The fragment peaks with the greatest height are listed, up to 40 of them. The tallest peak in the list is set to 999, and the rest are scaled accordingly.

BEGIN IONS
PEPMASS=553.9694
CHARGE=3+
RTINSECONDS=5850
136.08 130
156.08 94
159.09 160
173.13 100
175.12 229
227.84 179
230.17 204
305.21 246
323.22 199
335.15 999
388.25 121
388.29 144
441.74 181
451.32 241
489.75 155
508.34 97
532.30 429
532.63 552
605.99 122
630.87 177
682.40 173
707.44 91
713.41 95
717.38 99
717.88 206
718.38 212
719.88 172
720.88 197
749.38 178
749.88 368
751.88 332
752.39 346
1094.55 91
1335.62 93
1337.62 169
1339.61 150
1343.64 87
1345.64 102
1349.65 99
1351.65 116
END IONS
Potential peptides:
1. [TMTpro]-TDRWDSSGK[TMTpro], probability 0.90
Elemental formula: C59[13C]14H116N16[15N]4O23 | Monoisotopic mass: 1658.8873 Da | Explained intensity: 13% | Cleavages seen: 3 of 8 | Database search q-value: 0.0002 | Organism: Homo sapiens | Order not fixed by the main ion series: T1-D5
Marked peaks: 159.09 -> imm(W); 305.21 -> whole tag; 451.32 -> y1+; 489.75 -> b5++; 508.34 -> y2+; 682.40 -> y4+

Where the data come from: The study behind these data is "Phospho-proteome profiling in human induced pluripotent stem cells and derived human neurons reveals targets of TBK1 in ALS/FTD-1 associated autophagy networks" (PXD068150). The biological material was derived from Homo sapiens. Experimental condition: method: TMTpro 18-plex, Orbitrap HCD MS2. enzyme=trypsin. The technique used to fragment the peptides was HCD.